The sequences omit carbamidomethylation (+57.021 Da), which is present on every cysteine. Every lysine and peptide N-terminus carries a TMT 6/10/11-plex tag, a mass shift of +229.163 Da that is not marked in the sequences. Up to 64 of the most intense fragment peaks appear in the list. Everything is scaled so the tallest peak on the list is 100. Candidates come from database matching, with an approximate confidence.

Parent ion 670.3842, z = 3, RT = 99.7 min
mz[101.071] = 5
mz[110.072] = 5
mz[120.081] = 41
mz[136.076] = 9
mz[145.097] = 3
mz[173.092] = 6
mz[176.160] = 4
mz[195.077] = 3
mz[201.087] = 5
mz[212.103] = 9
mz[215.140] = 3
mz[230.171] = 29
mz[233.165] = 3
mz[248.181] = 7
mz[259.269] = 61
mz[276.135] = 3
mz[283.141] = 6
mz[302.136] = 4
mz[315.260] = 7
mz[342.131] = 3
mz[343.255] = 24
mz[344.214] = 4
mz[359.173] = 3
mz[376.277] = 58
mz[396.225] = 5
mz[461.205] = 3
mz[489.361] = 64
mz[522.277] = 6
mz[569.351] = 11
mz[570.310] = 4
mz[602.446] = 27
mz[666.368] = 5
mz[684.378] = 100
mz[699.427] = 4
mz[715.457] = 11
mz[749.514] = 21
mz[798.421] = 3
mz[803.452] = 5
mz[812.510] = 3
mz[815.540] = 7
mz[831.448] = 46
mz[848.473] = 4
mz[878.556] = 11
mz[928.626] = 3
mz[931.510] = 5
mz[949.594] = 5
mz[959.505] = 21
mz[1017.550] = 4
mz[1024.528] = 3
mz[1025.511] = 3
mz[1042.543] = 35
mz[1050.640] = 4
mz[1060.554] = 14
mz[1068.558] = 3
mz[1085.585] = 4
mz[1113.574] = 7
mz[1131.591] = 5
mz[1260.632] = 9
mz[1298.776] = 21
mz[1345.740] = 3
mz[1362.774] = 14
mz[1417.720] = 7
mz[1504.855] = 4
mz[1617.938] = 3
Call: LPEDFQTAEFLLK [0.99]
PTMs: only the fixed ones
Formula: C89[13C]8H151N17[15N]2O26
Monoisotopic mass: 2008.1287 Da
Explained intensity: 71%
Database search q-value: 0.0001
Species: Bacillus subtilis
Stretches of unproven order: P2-E3
Annotation: 101.071 [imm Q], 120.081 [imm F], 145.097 [internal TA-CO], 173.092 [internal TA], 201.087 [internal AE], 230.171 [whole tag], 276.135 [internal FQ], 302.136 [internal TAE], 315.260 [a1], 342.131 [internal PED], 343.255 [b1], 376.277 [y1], 489.361 [y2], 569.351 [b3], 602.446 [y3], 666.368 [b4-H2O], 684.378 [b4], 749.514 [y4], 803.452 [a5], 831.448 [b5], 878.556 [y5], 931.510 [a6], 949.594 [y6], 959.505 [b6], 1042.543 [b7-H2O], 1050.640 [y7], 1060.554 [b7], 1113.574 [b8-H2O], 1131.591 [b8], 1260.632 [b9]

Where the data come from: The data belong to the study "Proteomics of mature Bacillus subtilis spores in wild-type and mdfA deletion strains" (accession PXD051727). Material from Bacillus subtilis PY79 was analysed. Digestion of the proteins employed trypsin. Instrument | Orbitrap Fusion.